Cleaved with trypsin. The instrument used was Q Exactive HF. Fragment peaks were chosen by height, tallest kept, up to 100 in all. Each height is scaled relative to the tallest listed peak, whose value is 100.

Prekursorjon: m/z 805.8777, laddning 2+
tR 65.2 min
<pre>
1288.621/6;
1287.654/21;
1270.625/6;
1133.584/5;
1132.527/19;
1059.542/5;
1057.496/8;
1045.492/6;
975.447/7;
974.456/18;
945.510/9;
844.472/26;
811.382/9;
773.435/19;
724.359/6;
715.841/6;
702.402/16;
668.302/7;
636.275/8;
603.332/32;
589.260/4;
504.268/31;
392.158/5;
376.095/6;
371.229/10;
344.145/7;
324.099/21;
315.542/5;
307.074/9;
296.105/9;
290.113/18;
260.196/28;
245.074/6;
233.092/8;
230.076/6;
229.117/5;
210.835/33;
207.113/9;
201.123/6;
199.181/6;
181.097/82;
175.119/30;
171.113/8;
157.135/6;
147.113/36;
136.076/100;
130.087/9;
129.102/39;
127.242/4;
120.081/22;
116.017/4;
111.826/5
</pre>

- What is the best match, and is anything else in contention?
  #1 YC(+57.02)GGNNTAAVVDEIK - 99%

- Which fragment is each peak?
  147.113 is y1, 260.196 is y2, 504.268 is y4, 603.332 is y5, 702.402 is y6, 773.435 is y7, 844.472 is y8, 945.510 is y9, 1287.654 is y13, 324.099 is b2, 129.102 is y1-H2O, 130.087 is y1-NH3, 371.229 is y3-H2O, 1270.625 is y13-NH3, 715.841 is y14-NH3++, 296.105 is a2, 171.113 is AV internal, 245.074 is DE internal, 344.145 is VDE internal, 136.076 is imm(Y)

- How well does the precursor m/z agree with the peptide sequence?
  Error in ppm: +0.1 (calculated m/z 805.8776).

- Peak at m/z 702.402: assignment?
  The ion y6 accounts for m/z 702.402: the last 6 residues (VVDEIK), charge 1+.